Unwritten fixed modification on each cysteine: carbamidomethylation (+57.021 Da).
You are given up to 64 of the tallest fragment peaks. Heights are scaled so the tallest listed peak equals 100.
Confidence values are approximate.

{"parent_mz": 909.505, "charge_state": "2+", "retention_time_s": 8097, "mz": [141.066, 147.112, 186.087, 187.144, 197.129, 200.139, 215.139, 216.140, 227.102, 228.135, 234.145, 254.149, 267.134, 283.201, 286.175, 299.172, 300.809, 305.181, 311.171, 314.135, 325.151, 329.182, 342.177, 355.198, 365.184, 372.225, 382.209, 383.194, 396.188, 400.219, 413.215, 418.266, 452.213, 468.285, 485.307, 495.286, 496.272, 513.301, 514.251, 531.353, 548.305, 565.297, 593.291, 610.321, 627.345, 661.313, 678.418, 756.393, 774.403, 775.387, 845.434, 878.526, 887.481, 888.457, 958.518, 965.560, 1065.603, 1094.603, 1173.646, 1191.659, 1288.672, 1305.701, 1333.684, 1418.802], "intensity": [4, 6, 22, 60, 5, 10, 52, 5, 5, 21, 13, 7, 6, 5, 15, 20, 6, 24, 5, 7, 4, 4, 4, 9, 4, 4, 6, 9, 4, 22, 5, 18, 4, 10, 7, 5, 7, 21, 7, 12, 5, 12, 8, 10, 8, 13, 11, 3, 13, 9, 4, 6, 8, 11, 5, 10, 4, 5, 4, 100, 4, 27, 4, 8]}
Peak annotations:
  147.112 y1
  186.087 int AN
  187.144 a2
  197.129 b2-H2O
  200.139 int NL-CO
  215.139 b2
  227.102 int PE
  228.135 int NL
  234.145 y2
  286.175 b3
  299.172 int LAN
  305.181 y3
  314.135 int PES
  342.177 int NLN
  372.225 a4
  382.209 b4-H2O
  383.194 b4-NH3
  400.219 b4
  413.215 int ANLN
  418.266 y4
  485.307 a5
  495.286 b5-H2O
  496.272 b5-NH3
  513.301 b5
  514.251 int PESSL
  531.353 y5
  610.321 b6-NH3
  627.345 b6
  678.418 y6
  878.526 y8
  965.560 y9
  1094.603 y10
  1173.646 y11-H2O
  1191.659 y11
  1288.672 y12-NH3
  1305.701 y12
  1418.802 y13
Sequence: TLANLNPESSLFIIASK
Confidence in the match: 99%
Mods: none | Calculated mass: 1816.9935 Da | Explained intensity: 77% | Organism: Rattus norvegicus | Precursor neutral mass: 1816.995 Da

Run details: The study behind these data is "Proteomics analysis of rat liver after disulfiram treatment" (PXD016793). Organism of origin: Rattus norvegicus. Experimental condition: strain: Sprague-Dawley; material: liver; treatment: disulfiram; dose: 100 mg/kg body weight; medium: standard diet; time: 12 weeks. Protease: trypsin. Acquired on Q Exactive with HCD.